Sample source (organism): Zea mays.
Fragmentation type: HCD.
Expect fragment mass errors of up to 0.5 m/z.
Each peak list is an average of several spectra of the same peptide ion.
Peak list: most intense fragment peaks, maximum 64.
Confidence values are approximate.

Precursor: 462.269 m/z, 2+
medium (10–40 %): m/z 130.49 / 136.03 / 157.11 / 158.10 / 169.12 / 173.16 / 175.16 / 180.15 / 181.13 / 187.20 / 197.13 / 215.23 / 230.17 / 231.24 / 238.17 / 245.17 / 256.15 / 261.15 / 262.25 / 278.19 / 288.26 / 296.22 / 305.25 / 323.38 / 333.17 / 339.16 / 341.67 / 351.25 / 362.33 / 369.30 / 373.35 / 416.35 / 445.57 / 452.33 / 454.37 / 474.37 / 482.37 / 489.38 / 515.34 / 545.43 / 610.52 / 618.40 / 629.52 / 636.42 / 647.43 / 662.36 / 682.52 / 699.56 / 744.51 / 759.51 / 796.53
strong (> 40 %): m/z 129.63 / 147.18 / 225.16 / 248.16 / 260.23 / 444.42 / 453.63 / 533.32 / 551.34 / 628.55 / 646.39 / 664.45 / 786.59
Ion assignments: 147.18 -> y(1) +K, 260.23 -> y(2) +L, 373.35 -> y(3) +L, 474.37 -> y(4) +T, 628.55 -> y(6) +PG, 699.56 -> y(7) +A, 786.59 -> y(8) +S, 225.16 -> b(2) +HS, 296.22 -> b(3) +A, 551.34 -> b(6) +PGT, 664.45 -> b(7) +L, 682.52 -> y(7)-NH3, 278.19 -> b(3)-H2O, 533.32 -> b(6)-H2O, 646.39 -> b(7)-H2O, 759.51 -> b(8)-H2O, 197.13 -> a(2), 453.63 -> precursor-H2O++, 629.52 -> y(6) M+1, 647.43 -> b(7)-H2O M+1
Likeliest peptide: HSAPGTLLK (prob. 99%)
Molecular formula: C41H70N12O12
Explained intensity: 45%
Backbone bonds with an ion: 7 of 8